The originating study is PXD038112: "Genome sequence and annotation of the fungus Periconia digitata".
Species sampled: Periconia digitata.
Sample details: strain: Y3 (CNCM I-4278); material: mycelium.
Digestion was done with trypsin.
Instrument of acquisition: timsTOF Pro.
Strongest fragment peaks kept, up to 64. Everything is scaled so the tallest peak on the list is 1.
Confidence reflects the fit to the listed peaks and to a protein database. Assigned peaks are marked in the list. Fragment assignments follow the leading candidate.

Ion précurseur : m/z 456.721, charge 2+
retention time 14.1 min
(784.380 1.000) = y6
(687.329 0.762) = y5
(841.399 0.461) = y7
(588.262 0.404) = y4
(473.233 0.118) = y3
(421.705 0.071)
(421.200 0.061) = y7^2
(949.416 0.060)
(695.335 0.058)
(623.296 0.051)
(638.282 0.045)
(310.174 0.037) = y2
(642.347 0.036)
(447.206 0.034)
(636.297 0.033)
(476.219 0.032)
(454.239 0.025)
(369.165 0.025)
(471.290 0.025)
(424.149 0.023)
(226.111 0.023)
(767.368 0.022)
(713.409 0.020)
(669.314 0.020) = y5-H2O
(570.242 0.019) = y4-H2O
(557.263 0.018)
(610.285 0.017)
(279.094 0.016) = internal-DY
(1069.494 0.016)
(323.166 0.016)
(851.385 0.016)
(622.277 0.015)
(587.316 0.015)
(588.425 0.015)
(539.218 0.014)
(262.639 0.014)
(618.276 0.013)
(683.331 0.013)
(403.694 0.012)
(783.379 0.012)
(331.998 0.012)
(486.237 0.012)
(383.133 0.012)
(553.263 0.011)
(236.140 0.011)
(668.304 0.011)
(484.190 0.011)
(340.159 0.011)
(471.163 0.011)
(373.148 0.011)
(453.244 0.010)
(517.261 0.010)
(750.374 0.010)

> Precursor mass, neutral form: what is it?
A neutral mass of 911.427 Da follows from (m/z − 1.00728) × 2.

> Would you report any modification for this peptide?
No, none to report.

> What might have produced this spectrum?
AGPVDYYK
Conf.: confident

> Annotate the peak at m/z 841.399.
m/z 841.399 is assigned as y7, that is, the last 7 residues (GPVDYYK), charge 1+.

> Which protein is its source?
J domain-containing protein (PDIGIT_LOCUS14927, A0A9W4UV50), residues 2 to 9.

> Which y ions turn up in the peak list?
y2, y3, y4, y5, y6 and y7.

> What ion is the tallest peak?
That peak, m/z 784.380, is y6: the last 6 residues (PVDYYK), charge 1+.